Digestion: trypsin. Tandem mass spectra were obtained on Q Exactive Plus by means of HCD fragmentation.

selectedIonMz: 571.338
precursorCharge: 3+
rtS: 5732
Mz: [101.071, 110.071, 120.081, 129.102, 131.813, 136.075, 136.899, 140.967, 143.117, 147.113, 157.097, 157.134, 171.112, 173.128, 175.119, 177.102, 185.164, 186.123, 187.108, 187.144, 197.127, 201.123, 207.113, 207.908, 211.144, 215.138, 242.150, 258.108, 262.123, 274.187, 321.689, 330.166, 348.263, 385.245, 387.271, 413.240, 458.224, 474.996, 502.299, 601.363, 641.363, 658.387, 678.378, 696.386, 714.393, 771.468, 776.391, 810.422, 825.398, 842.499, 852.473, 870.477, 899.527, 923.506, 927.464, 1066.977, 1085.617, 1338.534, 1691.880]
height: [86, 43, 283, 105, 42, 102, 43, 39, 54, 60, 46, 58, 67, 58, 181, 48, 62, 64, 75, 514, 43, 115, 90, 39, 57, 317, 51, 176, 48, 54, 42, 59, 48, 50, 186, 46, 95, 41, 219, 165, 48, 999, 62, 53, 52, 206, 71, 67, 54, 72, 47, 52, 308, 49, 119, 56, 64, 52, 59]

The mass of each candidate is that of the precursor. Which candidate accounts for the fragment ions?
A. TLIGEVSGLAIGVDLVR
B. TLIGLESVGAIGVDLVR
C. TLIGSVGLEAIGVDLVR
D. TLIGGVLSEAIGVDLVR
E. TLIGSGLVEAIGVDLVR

Answer: B
Matched b and y ions by option: 11 for A, 14 for B, 11 for C, 11 for D and 11 for E.

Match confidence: near certain, 99%
Explained peaks: 129.102 [VG-CO internal], 143.117 [IG-CO internal], 157.097 [VG internal], 171.112 [IG internal], 175.119 [y1], 187.108 [SV internal], 187.144 [a2], 197.127 [b2-H2O], 215.138 [b2], 242.150 [GAI internal], 274.187 [y2], 330.166 [LES internal], 385.245 [b4], 387.271 [y3], 413.240 [y8-NH3++], 502.299 [y4], 601.363 [y5], 641.363 [y6-NH3], 658.387 [y6], 696.386 [b7-H2O], 714.393 [b7], 771.468 [y7], 842.499 [y8], 852.473 [b9-H2O], 870.477 [b9], 899.527 [y9], 923.506 [b10-H2O], 1085.617 [y11]